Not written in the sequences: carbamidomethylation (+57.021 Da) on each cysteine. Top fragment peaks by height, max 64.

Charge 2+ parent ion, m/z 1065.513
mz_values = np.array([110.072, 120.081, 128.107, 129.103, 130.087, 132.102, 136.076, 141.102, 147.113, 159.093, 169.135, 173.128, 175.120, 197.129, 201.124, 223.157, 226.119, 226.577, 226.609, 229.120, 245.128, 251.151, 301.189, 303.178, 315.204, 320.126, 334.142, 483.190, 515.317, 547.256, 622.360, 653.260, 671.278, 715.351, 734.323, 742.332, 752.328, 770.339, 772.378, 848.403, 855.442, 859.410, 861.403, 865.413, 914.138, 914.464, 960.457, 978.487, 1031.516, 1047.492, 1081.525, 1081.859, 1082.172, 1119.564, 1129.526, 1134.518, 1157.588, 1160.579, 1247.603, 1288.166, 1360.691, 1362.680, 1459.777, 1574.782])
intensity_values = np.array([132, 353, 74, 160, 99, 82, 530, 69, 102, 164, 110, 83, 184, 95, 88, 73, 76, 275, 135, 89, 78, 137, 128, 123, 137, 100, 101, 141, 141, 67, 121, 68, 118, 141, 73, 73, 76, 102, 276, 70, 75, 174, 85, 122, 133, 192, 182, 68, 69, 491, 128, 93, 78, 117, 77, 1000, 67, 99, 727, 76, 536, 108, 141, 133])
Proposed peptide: TSYGFDVLLSSTSGPAFN[Ammonia-loss]AGR, 70% / something else, 30%
Fragment assignments:
120.081  imm. F
136.076  imm. Y
173.128  int. LS-CO
175.120  y1
201.124  int. LS
226.119  int. GPA
303.178  y3
320.126  int. GFD
334.142  b3-H2O
483.190  int. YGFD
547.256  y5
653.260  b6-H2O
671.278  b6
715.351  y7
752.328  b7-H2O
770.339  b7
772.378  y8
859.410  y9
865.413  b8-H2O
960.457  y10
978.487  b9-H2O
1047.492  y11
1134.518  y12
1247.603  y13
1360.691  y14
1459.777  y15
1574.782  y16

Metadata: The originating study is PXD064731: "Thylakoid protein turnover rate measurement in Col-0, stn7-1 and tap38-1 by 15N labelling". Sampled organism(s): Arabidopsis thaliana. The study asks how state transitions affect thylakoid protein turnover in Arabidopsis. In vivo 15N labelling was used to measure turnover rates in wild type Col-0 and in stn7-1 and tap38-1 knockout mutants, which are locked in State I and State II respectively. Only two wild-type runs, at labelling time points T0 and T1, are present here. The sample: strain: Col-0; genotype: wild type; treatment: 15N metabolic labelling. Peptides were generated by digestion with trypsin. Measured on Orbitrap Exploris 240 (HCD).